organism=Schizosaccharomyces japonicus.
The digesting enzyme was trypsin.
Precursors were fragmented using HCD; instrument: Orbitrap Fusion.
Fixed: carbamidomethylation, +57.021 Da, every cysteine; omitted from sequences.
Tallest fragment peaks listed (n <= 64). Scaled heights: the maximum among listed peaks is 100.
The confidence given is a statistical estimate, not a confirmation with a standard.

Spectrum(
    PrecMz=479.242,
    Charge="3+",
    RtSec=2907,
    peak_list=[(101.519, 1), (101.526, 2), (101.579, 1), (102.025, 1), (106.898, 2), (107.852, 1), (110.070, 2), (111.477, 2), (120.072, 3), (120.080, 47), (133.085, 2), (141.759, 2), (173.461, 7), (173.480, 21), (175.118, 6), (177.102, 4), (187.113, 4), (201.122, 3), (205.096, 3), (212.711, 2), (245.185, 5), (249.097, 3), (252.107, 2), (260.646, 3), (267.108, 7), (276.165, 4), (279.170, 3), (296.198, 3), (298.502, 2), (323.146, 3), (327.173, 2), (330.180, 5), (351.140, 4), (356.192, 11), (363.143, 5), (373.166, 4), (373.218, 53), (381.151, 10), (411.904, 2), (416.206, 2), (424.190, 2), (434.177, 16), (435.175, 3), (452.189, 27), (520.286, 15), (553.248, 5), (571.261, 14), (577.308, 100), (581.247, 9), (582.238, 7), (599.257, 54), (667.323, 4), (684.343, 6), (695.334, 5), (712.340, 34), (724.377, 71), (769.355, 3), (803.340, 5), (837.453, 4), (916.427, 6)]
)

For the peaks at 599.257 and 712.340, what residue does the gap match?
A residue mass of 113.084, that of leucine or isoleucine (L/I), matches the observed gap of 113.083.

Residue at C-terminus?
Arginine, R.

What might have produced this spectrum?
EHNAFIFGFPTR
Estimated probability: 99%

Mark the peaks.
- 110.070: immonium H
- 120.080: immonium F
- 175.118: y1
- 177.102: internal-FG-CO
- 187.113: y3 2+
- 205.096: internal-FG
- 249.097: b2-H2O
- 252.107: internal-HN
- 260.646: y4 2+
- 267.108: b2
- 276.165: y2
- 323.146: internal-HNA
- 356.192: y3-NH3
- 363.143: b3-H2O
- 373.218: y3
- 381.151: b3
- 424.190: a4
- 434.177: b4-H2O
- 452.189: b4
- 520.286: y4
- 571.261: a5
- 577.308: y5
- 581.247: b5-H2O
- 599.257: b5
- 684.343: a6
- 712.340: b6
- 724.377: y6
- 837.453: y7
- 916.427: b8